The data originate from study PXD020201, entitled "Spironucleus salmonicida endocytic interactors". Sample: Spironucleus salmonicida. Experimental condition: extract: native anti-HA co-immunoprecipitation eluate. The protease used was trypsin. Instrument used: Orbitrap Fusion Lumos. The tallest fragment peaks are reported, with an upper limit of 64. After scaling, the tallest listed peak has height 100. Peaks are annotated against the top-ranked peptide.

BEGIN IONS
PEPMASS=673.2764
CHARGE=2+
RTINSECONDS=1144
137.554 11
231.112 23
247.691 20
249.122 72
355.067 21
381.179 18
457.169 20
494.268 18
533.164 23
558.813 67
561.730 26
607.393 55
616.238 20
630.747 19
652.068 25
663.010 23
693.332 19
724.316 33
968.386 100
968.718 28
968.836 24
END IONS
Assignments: y3 +M[Oxidation]SK (381.179), y4 +L (494.268), y6 +DD (724.316), y8 +DE (968.386), a2 (249.122)
What it could be: {"EFTDEDDLM[Oxidation]SK": "probable"}
Chemical formula: C55H84N12O25S; Monoisotopic mass: 1344.5391 Da; Matched intensity: 36%; Protein: peptidylprolyl isomerase (SS50377_14235, V6LN68); Protein positions: 225-235; Neutral mass: 1344.538 Da